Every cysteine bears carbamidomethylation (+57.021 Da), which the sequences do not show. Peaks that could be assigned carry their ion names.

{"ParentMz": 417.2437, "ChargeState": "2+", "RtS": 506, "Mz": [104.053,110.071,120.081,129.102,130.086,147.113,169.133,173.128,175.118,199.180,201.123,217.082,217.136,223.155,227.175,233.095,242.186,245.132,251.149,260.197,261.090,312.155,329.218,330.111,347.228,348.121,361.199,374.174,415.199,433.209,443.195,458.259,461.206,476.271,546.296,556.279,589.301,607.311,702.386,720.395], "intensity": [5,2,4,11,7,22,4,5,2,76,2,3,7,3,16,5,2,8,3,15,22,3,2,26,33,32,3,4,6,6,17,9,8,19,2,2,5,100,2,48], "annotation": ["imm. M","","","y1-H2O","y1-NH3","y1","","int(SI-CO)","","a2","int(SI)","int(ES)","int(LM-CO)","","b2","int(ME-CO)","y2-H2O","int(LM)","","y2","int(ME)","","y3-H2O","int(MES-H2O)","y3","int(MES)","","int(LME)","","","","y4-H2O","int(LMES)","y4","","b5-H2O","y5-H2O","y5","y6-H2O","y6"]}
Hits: {"LLMESIK": "high, 99%"}
Formula: C37H68N8O11S | Precursor error: +0.0 ppm | Cleavages seen: 6 of 6 | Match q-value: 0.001

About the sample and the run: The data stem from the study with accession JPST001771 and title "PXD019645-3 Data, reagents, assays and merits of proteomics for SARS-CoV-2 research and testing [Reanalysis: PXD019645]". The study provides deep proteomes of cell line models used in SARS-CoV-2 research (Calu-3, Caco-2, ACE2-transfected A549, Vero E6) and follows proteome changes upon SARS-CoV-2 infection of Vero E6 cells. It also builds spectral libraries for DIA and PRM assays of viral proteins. Conditions of this sample: material: cells. Proteolysis: trypsin. Instrument for these spectra: Orbitrap Fusion Lumos.